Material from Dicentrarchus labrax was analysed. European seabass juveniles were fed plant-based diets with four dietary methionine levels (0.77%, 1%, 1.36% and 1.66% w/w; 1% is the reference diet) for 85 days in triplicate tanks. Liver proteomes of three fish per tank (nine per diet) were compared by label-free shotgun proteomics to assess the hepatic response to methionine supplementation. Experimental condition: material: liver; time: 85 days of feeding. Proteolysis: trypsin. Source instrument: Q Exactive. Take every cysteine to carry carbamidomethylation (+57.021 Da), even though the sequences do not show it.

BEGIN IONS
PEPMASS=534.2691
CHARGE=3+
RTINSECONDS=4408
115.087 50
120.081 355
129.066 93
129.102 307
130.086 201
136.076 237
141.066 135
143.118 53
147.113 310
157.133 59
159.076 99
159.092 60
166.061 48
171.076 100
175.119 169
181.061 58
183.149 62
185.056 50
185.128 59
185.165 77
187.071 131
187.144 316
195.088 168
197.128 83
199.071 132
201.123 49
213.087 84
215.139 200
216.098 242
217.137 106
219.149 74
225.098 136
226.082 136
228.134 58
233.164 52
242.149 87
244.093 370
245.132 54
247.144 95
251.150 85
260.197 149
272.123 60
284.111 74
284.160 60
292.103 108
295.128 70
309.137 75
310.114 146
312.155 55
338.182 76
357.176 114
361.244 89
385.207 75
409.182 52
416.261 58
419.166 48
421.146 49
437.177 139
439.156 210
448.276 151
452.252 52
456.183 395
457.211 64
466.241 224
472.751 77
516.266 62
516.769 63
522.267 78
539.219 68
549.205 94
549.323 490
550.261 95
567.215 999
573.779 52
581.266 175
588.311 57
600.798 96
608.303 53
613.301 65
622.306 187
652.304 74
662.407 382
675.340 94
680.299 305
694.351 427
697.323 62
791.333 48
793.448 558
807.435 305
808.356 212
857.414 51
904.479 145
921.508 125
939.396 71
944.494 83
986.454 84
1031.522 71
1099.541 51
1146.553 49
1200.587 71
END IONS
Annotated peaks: 175.119 y1; 338.182 y2; 466.241 y3; 581.266 y4; 694.351 y5; 807.435 y6; 944.494 y7; 472.751 y7++; 1031.522 y8; 516.266 y8++; 1146.553 y9; 573.779 y9++; 622.306 y10++; 244.093 b2; 357.176 b3; 613.301 y10-H2O++; 226.082 b2-H2O; 216.098 a2; 437.177 internal PDSH; 550.261 internal PDSHI; 136.076 imm. Y; 516.769 y8++ isotope
Peptide matches:
* NEIPDSHILDQYR with an M+1 precursor (probable)
Modifications: none; Formula: C69H106N20O24; Calculated mass: 1598.7689 Da; Share of listed intensity explained: 25%; Measured neutral mass: 1599.785 Da (M+1 peak)